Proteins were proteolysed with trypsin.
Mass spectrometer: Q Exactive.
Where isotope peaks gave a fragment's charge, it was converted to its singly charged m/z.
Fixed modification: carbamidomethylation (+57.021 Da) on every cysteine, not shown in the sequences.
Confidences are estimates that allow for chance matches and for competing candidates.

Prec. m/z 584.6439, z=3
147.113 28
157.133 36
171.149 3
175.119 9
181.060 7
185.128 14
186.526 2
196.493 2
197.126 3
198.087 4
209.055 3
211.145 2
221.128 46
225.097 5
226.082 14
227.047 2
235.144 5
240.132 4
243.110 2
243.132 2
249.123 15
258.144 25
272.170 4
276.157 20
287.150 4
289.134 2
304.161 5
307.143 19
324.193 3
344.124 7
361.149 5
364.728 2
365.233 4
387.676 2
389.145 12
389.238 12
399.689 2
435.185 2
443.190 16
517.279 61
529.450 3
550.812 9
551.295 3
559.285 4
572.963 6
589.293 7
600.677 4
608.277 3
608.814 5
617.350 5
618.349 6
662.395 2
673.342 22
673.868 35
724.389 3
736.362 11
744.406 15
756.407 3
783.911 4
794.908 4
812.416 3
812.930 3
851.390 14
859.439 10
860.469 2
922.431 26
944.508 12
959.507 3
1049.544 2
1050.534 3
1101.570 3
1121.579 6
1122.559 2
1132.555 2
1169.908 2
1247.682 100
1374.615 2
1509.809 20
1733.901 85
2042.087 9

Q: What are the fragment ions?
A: y1 at 147.11 | b2-H2O at 225.10 | b2-NH3 at 226.08 | b2 at 243.11 | y2-H2O at 258.14 | y2 at 276.16 | b3-NH3 at 389.15 | y3 at 389.24 | y9^2 at 550.81 | b9-H2O^2 at 559.29 | b10-H2O^2 at 608.81 | y5 at 617.35 | b11-H2O^2 at 673.34 | y11^2 at 673.87 | b13-NH3^2 at 794.91 | y13^2 at 812.42 | y8 at 944.51 | y10 at 1247.68 | y12 at 1509.81

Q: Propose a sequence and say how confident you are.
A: QNYVFRPVMVEIEK - 0.99

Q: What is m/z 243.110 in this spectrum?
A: The ion b2 accounts for m/z 243.110: the first 2 residues (QN), charge 1+.

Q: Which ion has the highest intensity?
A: The m/z 1247.682 peak is y10, meaning the last 10 residues (FRPVMVEIEK), charge 1+.